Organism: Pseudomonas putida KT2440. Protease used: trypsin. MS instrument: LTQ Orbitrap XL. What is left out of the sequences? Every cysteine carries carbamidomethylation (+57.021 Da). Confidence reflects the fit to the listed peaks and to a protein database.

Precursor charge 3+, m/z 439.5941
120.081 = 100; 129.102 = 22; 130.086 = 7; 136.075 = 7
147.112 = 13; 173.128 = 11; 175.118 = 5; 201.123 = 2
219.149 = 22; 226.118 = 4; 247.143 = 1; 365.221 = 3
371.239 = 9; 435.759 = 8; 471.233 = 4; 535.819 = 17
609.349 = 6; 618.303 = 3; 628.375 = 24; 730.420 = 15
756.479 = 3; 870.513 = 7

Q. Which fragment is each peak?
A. 175.118 [y1 +R] | 371.239 [y3 +PV] | 628.375 [y6 +GSI] | 870.513 [y8 +NK] | 435.759 [y8 2+] | 535.819 [y10 2+ +SI] | 609.349 [y11 2+ +F] | 247.143 [b2 +VF] | 219.149 [a2] | 173.128 [internal SI-CO] | 201.123 [internal SI] | 120.081 [immonium F]

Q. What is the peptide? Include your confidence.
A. VFSINKGSIPVR
Confidence in the match: 0.99
Competing matches: none in contention